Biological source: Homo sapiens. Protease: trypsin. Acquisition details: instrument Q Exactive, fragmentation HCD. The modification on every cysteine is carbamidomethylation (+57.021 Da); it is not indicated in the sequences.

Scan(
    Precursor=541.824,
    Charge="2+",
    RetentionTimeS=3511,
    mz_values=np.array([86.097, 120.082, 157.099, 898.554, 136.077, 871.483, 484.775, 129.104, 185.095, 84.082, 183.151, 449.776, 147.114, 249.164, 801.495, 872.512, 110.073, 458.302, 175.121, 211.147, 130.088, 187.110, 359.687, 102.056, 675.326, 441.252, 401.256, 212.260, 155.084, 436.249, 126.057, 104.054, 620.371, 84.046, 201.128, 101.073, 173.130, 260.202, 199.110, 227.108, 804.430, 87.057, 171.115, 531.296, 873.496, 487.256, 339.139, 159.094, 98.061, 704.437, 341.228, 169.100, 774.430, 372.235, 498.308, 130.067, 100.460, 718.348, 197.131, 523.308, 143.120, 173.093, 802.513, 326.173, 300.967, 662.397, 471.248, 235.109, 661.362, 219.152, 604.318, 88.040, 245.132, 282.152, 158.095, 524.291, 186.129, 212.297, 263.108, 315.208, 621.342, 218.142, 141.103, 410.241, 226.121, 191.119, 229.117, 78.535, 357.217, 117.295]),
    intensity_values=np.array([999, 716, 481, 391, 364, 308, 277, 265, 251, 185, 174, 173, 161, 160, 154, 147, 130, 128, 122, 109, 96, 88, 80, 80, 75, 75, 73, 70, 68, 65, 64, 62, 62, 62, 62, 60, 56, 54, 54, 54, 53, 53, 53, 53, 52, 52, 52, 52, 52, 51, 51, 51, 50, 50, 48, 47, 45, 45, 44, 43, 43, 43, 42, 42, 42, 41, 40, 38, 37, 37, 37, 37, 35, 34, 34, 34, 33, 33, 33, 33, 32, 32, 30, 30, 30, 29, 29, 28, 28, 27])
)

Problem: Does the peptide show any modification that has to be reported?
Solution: No modifications to list.

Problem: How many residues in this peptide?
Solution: 10 amino acid residues.

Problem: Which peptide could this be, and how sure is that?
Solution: SPPPFVPTLK (confident, 99%)

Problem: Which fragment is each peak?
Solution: 147.114 -> y1 | 260.202 -> y2 | 458.302 -> y4 | 704.437 -> y6 | 801.495 -> y7 | 401.256 -> y7(2+) | 898.554 -> y8 | 449.776 -> y8(2+) | 498.308 -> y9(2+) | 185.095 -> b2 | 282.152 -> b3 | 129.104 -> y1-H2O | 130.088 -> y1-NH3 | 157.099 -> a2 | 171.115 -> int(PT-CO) | 197.131 -> int(VP) | 199.110 -> int(PT) | 245.132 -> int(PF) | 441.252 -> int(PPFV) | 84.082 -> immonium K-NH3 | 86.097 -> immonium L/I | 120.082 -> immonium F

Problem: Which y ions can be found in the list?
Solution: y1, y2, y4, y6, y7, y8 and y9.

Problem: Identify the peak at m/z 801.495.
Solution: Peak at m/z 801.495, assigned y7: the last 7 residues (PFVPTLK), charge 1+.

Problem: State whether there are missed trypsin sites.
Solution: Zero.